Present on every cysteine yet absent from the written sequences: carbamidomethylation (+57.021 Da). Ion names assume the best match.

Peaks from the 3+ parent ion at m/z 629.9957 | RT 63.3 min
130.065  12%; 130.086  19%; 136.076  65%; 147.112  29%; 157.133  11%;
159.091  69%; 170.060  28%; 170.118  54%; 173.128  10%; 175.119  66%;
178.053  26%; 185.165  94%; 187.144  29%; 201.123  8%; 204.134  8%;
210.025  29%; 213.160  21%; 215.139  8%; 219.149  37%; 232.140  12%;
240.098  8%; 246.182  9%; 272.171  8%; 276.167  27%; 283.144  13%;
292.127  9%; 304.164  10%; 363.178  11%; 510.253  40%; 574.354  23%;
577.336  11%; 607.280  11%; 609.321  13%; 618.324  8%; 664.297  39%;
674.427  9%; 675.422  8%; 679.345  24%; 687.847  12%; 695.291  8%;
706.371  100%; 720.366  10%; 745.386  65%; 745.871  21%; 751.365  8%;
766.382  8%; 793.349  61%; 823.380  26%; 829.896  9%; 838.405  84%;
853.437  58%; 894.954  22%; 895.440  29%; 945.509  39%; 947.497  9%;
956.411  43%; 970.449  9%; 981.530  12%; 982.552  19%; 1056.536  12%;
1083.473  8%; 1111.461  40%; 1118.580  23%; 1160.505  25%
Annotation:
y1 175.119
y2 232.140
y3 363.178
y4 510.253
y5 609.321
y6 706.371
y7 853.437
y8 981.530
y9 1118.580
y11^2 687.847
y12^2 745.386
y13^2 838.405
y14^2 894.954
b2 213.160
y11-NH3^2 679.345
y13-NH3^2 829.896
a2 185.165
immonium W 159.091
Top hit: VLWDQQHKFPVFMGR
Chance of being right: 99%
Mods: none
Elemental formula: C89H130N24O20S
Calculated monoisotopic mass: 1886.9614 Da
Error: +2.1 ppm
Intensity explained: 44%
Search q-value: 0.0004
Source protein: Plasma protease C1 inhibitor (SERPING1, P05155)
Precursor neutral mass: 1886.965 Da
Termini: one end was not made by the enzyme

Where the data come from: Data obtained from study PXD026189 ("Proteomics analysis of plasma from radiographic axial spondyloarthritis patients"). The sample originates from Homo sapiens. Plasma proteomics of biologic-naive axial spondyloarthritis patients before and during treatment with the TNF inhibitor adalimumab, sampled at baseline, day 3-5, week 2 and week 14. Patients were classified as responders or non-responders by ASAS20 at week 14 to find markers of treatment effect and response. Recorded for this sample: material: depleted plasma; time: baseline; treatment: none (pre-treatment); clinical group: axial spondyloarthritis, non-responder. The sample was digested using trypsin. The spectra were recorded on Q Exactive HF.